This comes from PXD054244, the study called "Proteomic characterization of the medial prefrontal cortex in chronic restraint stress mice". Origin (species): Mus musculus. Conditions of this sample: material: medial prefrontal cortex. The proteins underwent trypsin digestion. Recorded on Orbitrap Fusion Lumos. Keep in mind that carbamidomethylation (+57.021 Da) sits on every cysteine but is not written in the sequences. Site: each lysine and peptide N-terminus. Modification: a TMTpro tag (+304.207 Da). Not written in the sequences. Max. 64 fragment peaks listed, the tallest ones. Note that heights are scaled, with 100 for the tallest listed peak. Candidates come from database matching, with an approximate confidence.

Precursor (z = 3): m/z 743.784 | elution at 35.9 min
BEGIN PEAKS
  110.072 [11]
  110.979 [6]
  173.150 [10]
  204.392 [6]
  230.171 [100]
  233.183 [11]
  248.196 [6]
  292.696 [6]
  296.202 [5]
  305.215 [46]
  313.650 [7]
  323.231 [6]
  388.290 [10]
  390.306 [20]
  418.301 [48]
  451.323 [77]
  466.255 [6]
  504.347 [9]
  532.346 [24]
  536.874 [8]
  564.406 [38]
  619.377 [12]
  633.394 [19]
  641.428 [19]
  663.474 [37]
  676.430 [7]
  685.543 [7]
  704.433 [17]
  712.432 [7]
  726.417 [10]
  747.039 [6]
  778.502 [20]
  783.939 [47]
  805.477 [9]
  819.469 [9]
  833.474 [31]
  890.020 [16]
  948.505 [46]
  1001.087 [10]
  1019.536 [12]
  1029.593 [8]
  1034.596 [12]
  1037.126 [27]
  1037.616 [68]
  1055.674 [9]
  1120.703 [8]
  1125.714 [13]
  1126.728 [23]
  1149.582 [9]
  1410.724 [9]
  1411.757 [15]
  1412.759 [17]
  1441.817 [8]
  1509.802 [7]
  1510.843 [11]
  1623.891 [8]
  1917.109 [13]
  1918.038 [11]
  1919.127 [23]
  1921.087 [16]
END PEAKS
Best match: LNTAEDAKDVIK
Posterior probability: 0.99
Formula: C80[13C]21H172N18[15N]6O30 | Bond coverage: 11 of 11 | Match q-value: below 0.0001 | Source protein: Ran GTPase-activating protein 1 (Rangap1, P46061) | Neutral mass: 2228.330 Da | Residues the ladder does not order: none
Explained peaks: 305.215: tag ion; 390.306: a1; 418.301: b1; 451.323: y1; 504.347: a2; 532.346: b2; 564.406: y2; 619.377: internal-DAK; 633.394: b3; 641.428: y6++; 663.474: y3; 704.433: b4; 726.417: b8++; 778.502: y4; 783.939: b9++; 805.477: a5; 833.474: b5; 890.020: b11++; 948.505: b6; 1019.536: b7